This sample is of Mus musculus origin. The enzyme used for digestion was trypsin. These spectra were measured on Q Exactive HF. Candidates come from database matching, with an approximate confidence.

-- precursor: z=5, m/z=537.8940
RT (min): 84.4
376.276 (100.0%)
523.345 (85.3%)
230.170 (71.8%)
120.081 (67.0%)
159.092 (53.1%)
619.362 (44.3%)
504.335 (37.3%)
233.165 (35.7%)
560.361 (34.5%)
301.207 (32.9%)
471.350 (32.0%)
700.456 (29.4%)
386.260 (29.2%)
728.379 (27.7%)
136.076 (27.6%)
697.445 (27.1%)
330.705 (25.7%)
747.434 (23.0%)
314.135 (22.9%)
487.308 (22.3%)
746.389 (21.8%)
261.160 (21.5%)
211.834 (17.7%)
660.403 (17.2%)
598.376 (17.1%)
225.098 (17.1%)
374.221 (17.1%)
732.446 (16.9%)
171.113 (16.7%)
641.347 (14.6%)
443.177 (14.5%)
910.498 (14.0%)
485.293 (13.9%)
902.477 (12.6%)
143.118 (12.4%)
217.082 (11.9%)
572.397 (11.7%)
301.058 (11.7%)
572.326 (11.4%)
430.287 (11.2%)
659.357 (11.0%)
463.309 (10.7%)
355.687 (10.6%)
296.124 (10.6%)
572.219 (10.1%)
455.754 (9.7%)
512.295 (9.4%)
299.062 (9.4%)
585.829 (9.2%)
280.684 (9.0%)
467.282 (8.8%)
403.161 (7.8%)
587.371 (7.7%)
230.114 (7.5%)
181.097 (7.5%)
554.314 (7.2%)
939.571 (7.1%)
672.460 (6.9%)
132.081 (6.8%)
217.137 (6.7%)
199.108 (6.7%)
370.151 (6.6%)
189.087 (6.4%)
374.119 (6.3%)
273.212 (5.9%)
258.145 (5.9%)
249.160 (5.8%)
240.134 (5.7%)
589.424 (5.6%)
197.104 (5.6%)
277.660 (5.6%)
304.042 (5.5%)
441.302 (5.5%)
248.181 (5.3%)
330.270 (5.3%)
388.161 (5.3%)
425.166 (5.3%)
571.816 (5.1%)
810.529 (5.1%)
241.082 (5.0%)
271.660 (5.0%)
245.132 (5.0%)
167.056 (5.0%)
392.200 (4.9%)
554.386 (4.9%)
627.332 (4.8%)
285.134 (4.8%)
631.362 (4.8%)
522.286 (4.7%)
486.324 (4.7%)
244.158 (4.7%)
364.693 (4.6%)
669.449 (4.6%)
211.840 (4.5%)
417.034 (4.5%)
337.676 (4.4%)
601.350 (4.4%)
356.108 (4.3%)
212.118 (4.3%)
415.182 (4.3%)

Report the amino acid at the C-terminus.
Lysine [K].

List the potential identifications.
LK(+229.16)TQPTDEEMLFIYSHFK(+229.16) (confidence 0.99)

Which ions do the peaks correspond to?
120.081 -> Imm-F | 136.076 -> Imm-Y | 230.170 -> intact tag | 296.124 -> PTD-18 internal | 314.135 -> PTD internal | 330.705 -> y3^2+ | 356.108 -> DEE-18 internal | 370.151 -> YSH-18 internal | 374.119 -> DEE internal | 374.221 -> y4^2+ | 376.276 -> y1 | 388.161 -> YSH internal | 392.200 -> MLF internal | 443.177 -> PTDE internal | 455.754 -> y5^2+ | 471.350 -> b2 | 512.295 -> y6^2+ | 523.345 -> y2 | 554.386 -> b3-18 | 571.816 -> b8^2+ | 572.219 -> PTDEE internal | 572.397 -> b3 | 585.829 -> y7^2+ | 587.371 -> K(+229.16)TQ internal | 627.332 -> b9-18^2+ | 660.403 -> y3 | 672.460 -> a4 | 700.456 -> b4 | 747.434 -> y4 | 910.498 -> y5